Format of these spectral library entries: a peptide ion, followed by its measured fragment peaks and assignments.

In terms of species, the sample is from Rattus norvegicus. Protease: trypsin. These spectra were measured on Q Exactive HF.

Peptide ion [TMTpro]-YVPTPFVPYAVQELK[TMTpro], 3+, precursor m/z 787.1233
#1 110.071 0.12
#2 112.050 0.05
#3 120.081 0.36 <imm(F)>
#4 136.062 0.04
#5 136.076 0.29 <imm(Y)>
#6 152.057 0.11
#7 155.081 0.05
#8 159.091 0.04
#9 167.082 0.06
#10 169.133 0.05
#11 171.113 0.04 <int. AV>
#12 173.092 0.03
#13 175.119 0.07
#14 181.097 0.06
#15 183.149 0.05
#16 185.092 0.07
#17 195.113 0.04
#18 201.123 0.04
#19 211.144 0.04
#20 213.087 0.04
#21 217.081 0.05
#22 217.133 0.16 <int. PF-CO>
#23 227.066 0.04
#24 227.102 0.03
#25 228.134 0.04 <int. VQ>
#26 230.114 0.04
#27 230.170 0.13
#28 233.128 0.26 <int. PY-CO>
#29 235.108 0.05 <int. YA>
#30 241.082 0.03
#31 245.128 0.17 <int. PF>
#32 261.123 0.33 <int. PY>
#33 264.136 0.14
#34 299.172 0.03 <int. AVQ>
#35 305.214 0.09 <cleaved tag>
#36 316.201 0.05
#37 332.160 0.58 <int. PYA>
#38 344.197 0.08 <int. PFV>
#39 348.256 0.03
#40 357.177 0.03 <int. VQE>
#41 374.221 0.05
#42 376.251 0.04
#43 377.218 0.03
#44 388.287 0.05
#45 402.251 0.07 <y4-H2O(2+)>
#46 403.233 0.12
#47 408.141 0.04
#48 409.739 0.04
#49 431.228 0.11 <int. VPYA>
#50 440.283 0.03 <a1>
#51 451.319 0.68 <y1>
#52 468.277 0.27 <b1>
#53 470.270 0.06
#54 490.302 0.05
#55 496.281 0.06
#56 505.288 0.07
#57 522.357 0.03
#58 539.352 0.04 <a2>
#59 548.299 0.04
#60 559.288 0.05 <int. PYAVQ>
#61 563.397 0.04
#62 564.403 0.53 <y2>
#63 564.437 0.03
#64 567.345 1.00 <b2>
#65 603.346 0.04
#66 618.357 0.04
#67 659.980 0.03
#68 675.435 0.04 <y3-H2O>
#69 679.381 0.03
#70 688.329 0.06 <int. PYAVQE>
#71 689.397 0.06
#72 693.447 0.41 <y3>
#73 716.390 0.04
#74 721.419 0.09
#75 730.846 0.04
#76 737.451 0.04 <a4>
#77 742.889 0.03
#78 747.436 0.39 <b4-H2O>
#79 765.445 0.90 <b4>
#80 803.492 0.04 <y4-H2O>
#81 804.476 0.12 <y4-NH3>
#82 821.504 0.41 <y4>
#83 832.413 0.04
#84 844.488 0.18 <b5-H2O>
#85 862.498 0.07 <b5>
#86 903.451 0.03
#87 920.572 0.24 <y5>
#88 921.462 0.03
#89 939.535 0.05
#90 952.558 0.04
#91 953.561 0.04
#92 981.572 0.09 <a6>
#93 991.611 0.11 <y6>
#94 1009.569 0.46 <b6>
#95 1062.627 0.07
#96 1080.642 0.08 <a7>
#97 1108.636 0.50 <b7>
#98 1154.675 0.04 <y7>
#99 1251.725 0.38 <y8>
#100 2175.057 0.06
How sure: confident

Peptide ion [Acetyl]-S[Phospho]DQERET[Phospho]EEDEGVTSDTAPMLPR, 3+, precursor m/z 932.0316
#1 110.071 0.11
#2 112.050 0.03
#3 115.087 0.03
#4 120.081 0.03
#5 136.062 0.03
#6 136.076 0.06
#7 138.055 0.17
#8 152.056 0.04
#9 153.102 0.03
#10 155.081 0.03
#11 156.076 0.06
#12 157.097 0.03 <int. GV>
#13 161.092 0.04 <int. TS-CO>
#14 167.082 0.03
#15 168.065 0.06
#16 169.097 0.04 <int. AP>
#17 171.076 0.06 <int. TS-H2O>
#18 173.128 0.03 <int. VT-CO>
#19 175.119 0.10 <y1>
#20 185.092 0.03
#21 186.076 0.06
#22 187.071 0.07 <int. EG>
#23 189.087 0.05 <int. TS>
#24 199.071 0.06 <int. DT-H2O>
#25 201.105 0.03 <int. PM-CO>
#26 201.123 0.05 <int. VT>
#27 204.086 0.17
#28 213.086 0.03
#29 217.082 0.08 <int. DT>
#30 227.066 0.09 <b2-H3PO4>
#31 229.100 0.08 <int. PM>
#32 230.170 0.03
#33 240.134 0.03 <int. GVT-H2O>
#34 243.026 0.05
#35 245.076 0.07 <int. ED>
#36 255.145 0.13 <y2-NH3>
#37 258.144 0.05 <int. GVT>
#38 272.171 0.28 <y2>
#39 286.103 0.06 <int. TSD-H2O>
#40 302.098 0.11 <int. DEG>
#41 304.114 0.06 <int. TSD>
#42 305.214 0.06
#43 323.225 0.04
#44 342.184 0.05 <int. PML>
#45 348.256 0.04
#46 355.125 0.05 <b3-H3PO4>
#47 366.139 0.03
#48 368.228 0.03 <y3-NH3>
#49 385.255 0.05 <y3>
#50 387.151 0.05
#51 388.287 0.05
#52 405.161 0.03 <int. TSDT>
#53 426.677 0.04
#54 451.319 0.11
#55 484.166 0.03 <b4-H3PO4>
#56 491.199 0.06
#57 516.296 0.04 <y4>
#58 555.719 0.04
#59 594.323 0.04
#60 613.348 1.00 <y5>
#61 640.268 0.05 <b5-H3PO4>
#62 684.385 0.28 <y6>
#63 757.387 0.07
#64 769.310 0.13 <b6-H3PO4>
#65 785.433 0.53 <y7>
#66 852.346 0.22
#67 882.451 0.03 <y8-H2O>
#68 900.458 0.31 <y8>
#69 950.320 0.03 <b7-H3PO4>
#70 953.397 0.05
#71 963.374 0.04
#72 969.482 0.05 <y9-H2O>
#73 981.390 0.16
#74 987.492 0.44 <y9>
#75 999.398 0.04
#76 1044.519 0.03
#77 1070.526 0.09 <y10-H2O>
#78 1079.365 0.11 <b8-H3PO4>
#79 1088.539 0.78 <y10>
#80 1110.433 0.14
#81 1207.440 0.11
#82 1208.407 0.13 <b9-H3PO4>
#83 1225.458 0.35
#84 1244.629 0.07 <y12>
#85 1305.424 0.05
#86 1323.438 0.20 <b10-H3PO4>
#87 1336.489 0.07
#88 1354.502 0.14
#89 1393.511 0.17
#90 1411.523 0.36
#91 1429.533 0.04
#92 1452.477 0.09 <b11-H3PO4>
#93 1482.593 0.09
#94 1491.486 0.06
#95 1509.497 0.26 <b12-H3PO4>
#96 1510.616 0.03
#97 1580.572 0.04
#98 1608.570 0.08 <b13-H3PO4>
#99 1611.633 0.04
#100 2695.458 0.04
How sure: confident

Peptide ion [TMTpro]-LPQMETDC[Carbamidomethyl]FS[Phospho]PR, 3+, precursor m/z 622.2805
#1 110.071 0.01
#2 115.086 0.12
#3 120.081 0.04 <imm(F)>
#4 136.076 0.01
#5 138.055 0.03
#6 140.070 0.01
#7 155.081 0.03
#8 167.081 0.03
#9 171.076 0.01
#10 175.119 0.06 <y1>
#11 181.097 0.01
#12 185.092 0.01
#13 188.074 0.01
#14 195.076 0.02
#15 198.123 0.01 <int. PQ-CO>
#16 213.086 0.02
#17 217.082 0.01 <int. TD>
#18 226.118 0.16 <int. PQ>
#19 230.170 0.02
#20 233.095 0.02 <int. ME-CO>
#21 255.145 0.03 <y2-NH3>
#22 261.090 0.05 <int. ME>
#23 266.692 0.07
#24 272.171 0.31 <y2>
#25 296.124 0.03
#26 304.230 0.01
#27 305.214 0.09 <cleaved tag>
#28 309.155 0.02
#29 322.208 0.03
#30 324.166 0.02
#31 341.193 0.05 <y3-H3PO4>
#32 348.257 0.02
#33 357.158 0.01 <int. PQM>
#34 373.638 0.01 <y5(2+)>
#35 390.303 0.13 <a1>
#36 407.261 0.02
#37 417.295 0.06
#38 418.298 1.00 <b1>
#39 439.170 0.02 <y3>
#40 448.201 0.01
#41 451.319 0.03
#42 471.234 0.01
#43 488.261 0.11 <y4-H3PO4>
#44 515.350 0.07 <b2>
#45 532.377 0.07
#46 548.371 0.04
#47 586.237 0.02 <y4>
#48 604.194 0.01
#49 615.414 0.07 <a3>
#50 631.264 0.02
#51 642.405 0.02
#52 643.409 0.48 <b3>
#53 648.291 0.19 <y5-H3PO4>
#54 666.302 0.02
#55 729.243 0.01 <y5-NH3>
#56 746.273 0.02 <y5>
#57 746.454 0.01 <a4>
#58 757.423 0.02 <b4-NH3>
#59 763.318 0.18 <y6-H3PO4>
#60 774.449 0.06 <b4>
#61 781.329 0.01
#62 820.338 0.01
#63 846.350 0.03
#64 861.294 0.04 <y6>
#65 864.365 0.30 <y7-H3PO4>
#66 867.400 0.02
#67 882.376 0.03
#68 886.467 0.01 <b5-NH3>
#69 903.492 0.02 <b5>
#70 916.446 0.05
#71 917.450 0.06
#72 957.383 0.02
#73 962.341 0.05 <y7>
#74 975.396 0.10
#75 993.407 0.15 <y8-H3PO4>
#76 1011.421 0.02
#77 1088.426 0.02
#78 1091.382 0.02 <y8>
#79 1106.436 0.03
#80 1124.448 0.11 <y9-H3PO4>
#81 1142.459 0.02
#82 1217.470 0.01
How sure: confident